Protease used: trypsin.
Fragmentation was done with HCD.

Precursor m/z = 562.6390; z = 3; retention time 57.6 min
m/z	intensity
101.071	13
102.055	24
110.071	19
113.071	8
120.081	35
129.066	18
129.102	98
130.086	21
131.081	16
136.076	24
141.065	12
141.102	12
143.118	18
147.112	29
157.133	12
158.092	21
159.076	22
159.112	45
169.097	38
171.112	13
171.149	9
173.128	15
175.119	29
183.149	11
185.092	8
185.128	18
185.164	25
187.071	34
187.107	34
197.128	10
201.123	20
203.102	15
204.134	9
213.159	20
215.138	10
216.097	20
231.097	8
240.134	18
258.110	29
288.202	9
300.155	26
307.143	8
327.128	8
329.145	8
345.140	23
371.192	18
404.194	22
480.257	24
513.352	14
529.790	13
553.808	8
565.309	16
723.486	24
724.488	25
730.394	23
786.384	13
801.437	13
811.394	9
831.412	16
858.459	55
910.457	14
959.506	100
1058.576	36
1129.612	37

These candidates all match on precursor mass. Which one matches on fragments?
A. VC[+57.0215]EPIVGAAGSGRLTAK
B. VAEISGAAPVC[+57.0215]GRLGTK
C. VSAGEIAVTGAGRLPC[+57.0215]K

Selected: C, VSAGEIAVTGAGRLPC[+57.0215]K. Totals of matched b and y ions: 1 for A, 7 for B and 13 for C.

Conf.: 99%
Fragment annotation: 959.506 y_9, 129.102 y_1-H2O, 858.459 y_8, 159.112 a_2, 169.097 b_2-H2O, 1129.612 y_11, 1058.576 y_10, 187.107 b_2, 258.110 internal-AGE, 147.112 y_1, 300.155 internal-GEI, 480.257 y_9++, 102.055 Imm-E, 345.140 internal-SAGE, 730.394 y_6, 404.194 y_3, 130.086 y_1-NH3, 216.097 internal-SAG, 240.134 b_3-H2O, 371.192 internal-AGEI, 565.309 y_11++, 801.437 y_7, 529.790 y_10++, 307.143 y_2